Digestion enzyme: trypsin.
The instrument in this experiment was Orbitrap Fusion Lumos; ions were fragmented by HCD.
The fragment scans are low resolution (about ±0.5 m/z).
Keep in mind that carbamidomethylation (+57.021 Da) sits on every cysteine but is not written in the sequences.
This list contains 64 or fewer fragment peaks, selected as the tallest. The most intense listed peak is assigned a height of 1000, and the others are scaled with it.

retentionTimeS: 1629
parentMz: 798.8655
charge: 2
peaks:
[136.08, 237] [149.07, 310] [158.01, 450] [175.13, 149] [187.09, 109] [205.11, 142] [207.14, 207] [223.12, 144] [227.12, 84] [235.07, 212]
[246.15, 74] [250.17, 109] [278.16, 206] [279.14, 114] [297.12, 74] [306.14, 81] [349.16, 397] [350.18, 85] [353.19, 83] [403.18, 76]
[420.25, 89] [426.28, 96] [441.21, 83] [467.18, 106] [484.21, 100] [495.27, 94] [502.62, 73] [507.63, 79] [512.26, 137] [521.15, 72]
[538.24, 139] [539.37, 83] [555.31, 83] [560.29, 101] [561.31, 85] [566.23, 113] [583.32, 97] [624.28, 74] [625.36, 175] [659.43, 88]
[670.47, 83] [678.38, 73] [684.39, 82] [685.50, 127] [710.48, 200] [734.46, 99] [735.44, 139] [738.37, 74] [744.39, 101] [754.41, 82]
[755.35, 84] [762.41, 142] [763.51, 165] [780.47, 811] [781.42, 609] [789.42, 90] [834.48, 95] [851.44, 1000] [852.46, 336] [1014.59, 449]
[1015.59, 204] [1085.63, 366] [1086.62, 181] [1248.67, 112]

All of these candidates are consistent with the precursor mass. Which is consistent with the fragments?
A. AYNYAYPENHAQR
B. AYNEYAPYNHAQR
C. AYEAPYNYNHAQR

A, which is AYNYAYPENHAQR. The number of matched b and y ions is 14 for A, 8 for B and 5 for C.

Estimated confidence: very high
What each peak is: 175.13 = y1; 625.36 = y5; 754.41 = y6; 851.44 = y7; 426.28 = y7²⁺; 1014.59 = y8; 507.63 = y8²⁺; 1085.63 = y9; 1248.67 = y10; 763.51 = y12²⁺; 235.07 = b2; 349.16 = b3; 512.26 = b4; 583.32 = b5; 495.27 = b4-NH3; 566.23 = b5-NH3; 207.14 = a2; 484.21 = a4; 555.31 = a5; 136.08 = imm Y; 350.18 = b3 M+1; 852.46 = y7 M+1; 1015.59 = y8 M+1; 1086.62 = y9 M+1